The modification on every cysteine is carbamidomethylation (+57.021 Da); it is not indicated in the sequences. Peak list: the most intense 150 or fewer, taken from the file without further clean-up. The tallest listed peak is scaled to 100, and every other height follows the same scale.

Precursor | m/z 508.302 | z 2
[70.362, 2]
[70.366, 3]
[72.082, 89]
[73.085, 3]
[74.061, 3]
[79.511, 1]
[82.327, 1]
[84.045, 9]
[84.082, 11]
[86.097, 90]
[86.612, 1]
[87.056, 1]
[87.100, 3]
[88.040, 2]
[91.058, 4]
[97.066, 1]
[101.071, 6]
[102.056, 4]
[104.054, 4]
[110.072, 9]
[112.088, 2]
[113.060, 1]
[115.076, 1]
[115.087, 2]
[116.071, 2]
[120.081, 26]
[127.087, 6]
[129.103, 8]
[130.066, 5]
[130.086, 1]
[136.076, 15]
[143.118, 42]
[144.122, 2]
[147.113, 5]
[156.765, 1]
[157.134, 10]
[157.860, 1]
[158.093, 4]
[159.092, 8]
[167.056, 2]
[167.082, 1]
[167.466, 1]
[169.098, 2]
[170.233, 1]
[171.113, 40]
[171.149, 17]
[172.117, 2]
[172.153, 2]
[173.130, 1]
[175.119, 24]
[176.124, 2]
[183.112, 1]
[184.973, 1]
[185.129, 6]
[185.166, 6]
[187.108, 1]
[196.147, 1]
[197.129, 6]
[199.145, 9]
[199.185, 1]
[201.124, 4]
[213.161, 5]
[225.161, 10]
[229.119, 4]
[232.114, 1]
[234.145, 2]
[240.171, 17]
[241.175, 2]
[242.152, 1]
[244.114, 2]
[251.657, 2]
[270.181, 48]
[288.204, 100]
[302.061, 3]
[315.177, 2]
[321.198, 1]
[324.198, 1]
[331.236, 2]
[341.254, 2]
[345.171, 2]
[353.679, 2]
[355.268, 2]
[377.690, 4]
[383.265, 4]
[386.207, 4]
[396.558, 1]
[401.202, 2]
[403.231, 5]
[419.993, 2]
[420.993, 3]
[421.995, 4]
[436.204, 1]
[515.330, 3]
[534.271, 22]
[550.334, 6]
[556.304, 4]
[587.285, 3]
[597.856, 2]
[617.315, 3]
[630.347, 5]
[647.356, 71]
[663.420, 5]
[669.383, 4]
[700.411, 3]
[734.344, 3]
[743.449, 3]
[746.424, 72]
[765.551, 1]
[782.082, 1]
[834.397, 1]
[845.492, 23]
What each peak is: 175.119 = y(1) +R; 288.204 = y(2) +I; 403.231 = y(3) +D; 534.271 = y(4) +M; 647.356 = y(5) +L; 746.424 = y(6) +V; 845.492 = y(7) +V; 171.113 = b(2) +GL; 270.181 = b(3) +V; 158.093 = y(1)-NH3; 386.207 = y(3)-NH3; 315.177 = y(5)-H2O^2; 143.118 = a(2); 171.149 = int VV-CO; 185.166 = int LV-CO; 199.145 = int VV; 201.124 = int DI-CO; 213.161 = int LV; 229.119 = int DI; 72.082 = imm(V); 86.097 = imm(L/I); 88.040 = imm(D); 104.054 = imm(M); 112.088 = imm(R-NH3); 73.085 = imm(V)+i; 87.100 = imm(L/I)+i; 144.122 = a(2)+i; 172.117 = b(2)+i; 172.153 = int VV-CO+i; 176.124 = y(1)+i
Peptide matches:
  GLVVLMDIR: 99%
PTMs: none | Chemical formula: C45H82N12O12S | Monoisotopic mass: 1014.5896 Da | Bonds covered: 7 of 8 | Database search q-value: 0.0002 | Measured neutral mass: 1014.589 Da

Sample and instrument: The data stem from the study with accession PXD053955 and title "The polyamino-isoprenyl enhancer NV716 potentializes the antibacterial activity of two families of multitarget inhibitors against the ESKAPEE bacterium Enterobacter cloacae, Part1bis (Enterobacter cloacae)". Sample: Enterobacter cloacae. Recorded for this sample: strain: ATCC 23355; material: cell lysate; extract: streptavidin enrichment of click-labelled proteins. Protein cleavage by trypsin. Note that the instrument was Q Exactive Plus. Fragments with a clear isotope pattern were recalculated as singly charged ions.